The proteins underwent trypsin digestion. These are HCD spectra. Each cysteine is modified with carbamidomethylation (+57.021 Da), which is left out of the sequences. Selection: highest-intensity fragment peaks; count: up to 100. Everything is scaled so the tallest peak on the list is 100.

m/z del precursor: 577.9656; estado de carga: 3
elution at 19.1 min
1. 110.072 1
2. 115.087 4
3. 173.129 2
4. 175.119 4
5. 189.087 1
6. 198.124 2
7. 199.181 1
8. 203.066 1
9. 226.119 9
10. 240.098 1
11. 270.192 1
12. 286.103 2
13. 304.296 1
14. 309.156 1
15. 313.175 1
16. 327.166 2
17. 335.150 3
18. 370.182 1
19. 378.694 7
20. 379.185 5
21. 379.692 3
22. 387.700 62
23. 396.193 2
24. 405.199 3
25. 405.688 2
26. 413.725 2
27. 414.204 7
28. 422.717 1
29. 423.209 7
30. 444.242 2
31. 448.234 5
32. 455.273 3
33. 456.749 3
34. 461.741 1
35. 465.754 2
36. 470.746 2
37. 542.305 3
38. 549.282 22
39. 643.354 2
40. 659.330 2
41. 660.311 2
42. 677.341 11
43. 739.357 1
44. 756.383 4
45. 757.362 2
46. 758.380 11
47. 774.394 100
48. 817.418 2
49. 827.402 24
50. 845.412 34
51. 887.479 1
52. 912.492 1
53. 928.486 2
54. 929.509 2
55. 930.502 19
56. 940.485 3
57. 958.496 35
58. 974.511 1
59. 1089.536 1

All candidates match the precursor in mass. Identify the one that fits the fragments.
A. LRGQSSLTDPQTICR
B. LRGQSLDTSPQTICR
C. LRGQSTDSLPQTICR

Candidate C, LRGQSTDSLPQTICR. Matched b and y ions by option: 11 for A, 11 for B and 20 for C.

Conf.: very strong
Matched peaks: [(175.119, "y1"), (335.150, "y2"), (448.234, "y3"), (549.282, "y4"), (677.341, "y5"), (774.394, "y6"), (387.700, "y6(2+)"), (887.479, "y7"), (444.242, "y7(2+)"), (974.511, "y8"), (1089.536, "y9"), (270.192, "b2"), (455.273, "b4"), (542.305, "b5"), (643.354, "b6"), (758.380, "b7"), (379.692, "b7(2+)"), (845.412, "b8"), (423.209, "b8(2+)"), (958.496, "b9"), (659.330, "y5-18"), (660.311, "y5-17"), (756.383, "y6-18"), (757.362, "y6-17"), (378.694, "y6-18(2+)"), (379.185, "y6-17(2+)"), (313.175, "b6-18(2+)"), (827.402, "b8-18"), (414.204, "b8-18(2+)"), (940.485, "b9-18"), (470.746, "b9-18(2+)"), (817.418, "a8"), (930.502, "a9"), (189.087, "int ST"), (198.124, "int PQ-28"), (203.066, "int DS"), (226.119, "int PQ"), (309.156, "int PQT-18"), (327.166, "int PQT")]